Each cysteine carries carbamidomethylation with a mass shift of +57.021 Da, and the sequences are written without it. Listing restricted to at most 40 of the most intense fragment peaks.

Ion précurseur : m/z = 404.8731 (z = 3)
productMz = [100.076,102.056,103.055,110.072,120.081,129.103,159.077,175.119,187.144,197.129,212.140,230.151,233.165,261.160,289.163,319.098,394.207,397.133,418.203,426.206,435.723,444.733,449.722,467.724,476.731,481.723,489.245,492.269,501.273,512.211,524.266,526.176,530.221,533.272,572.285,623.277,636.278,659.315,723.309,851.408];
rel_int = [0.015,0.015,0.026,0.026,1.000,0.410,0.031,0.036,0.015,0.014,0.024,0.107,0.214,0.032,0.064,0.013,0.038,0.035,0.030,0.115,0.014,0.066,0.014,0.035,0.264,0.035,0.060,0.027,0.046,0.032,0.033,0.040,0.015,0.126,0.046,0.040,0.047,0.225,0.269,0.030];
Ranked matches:
1. FLTKSM[Oxidation]AENR (very strong)
Modifications: oxidation on M6
Calculated mass: 1211.5969 Da
Error: +0.5 ppm
Share of listed intensity explained: 77%
Backbone bonds with an ion: 9 of 9
From protein: Thiol S-methyltransferase TMT1B (TMT1B, Q6UX53)
Protein positions: 106-115
Measured neutral mass: 1211.597 Da
Residues whose order the peaks leave open: none
What each peak is:
  102.056 imm(E)
  120.081 imm(F)
  175.119 y1
  212.140 internal-TK-H2O
  230.151 internal-TK
  233.165 a2
  261.160 b2
  289.163 y2
  394.207 y7-CH4SO 2+
  418.203 y3
  426.206 y7 2+
  444.733 y8-CH4SO 2+
  467.724 y8-H2O 2+
  476.731 y8 2+
  489.245 y4
  501.273 y9-CH4SO 2+
  524.266 y9-H2O 2+
  533.272 y9 2+
  636.278 y5
  659.315 y6-CH4SO
  723.309 y6
  851.408 y7

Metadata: In terms of species, the sample is from Homo sapiens. Sample details: method: Q Exactive, LC-MS/MS. Proteins were subjected to digestion with trypsin. How were the ions fragmented? By HCD.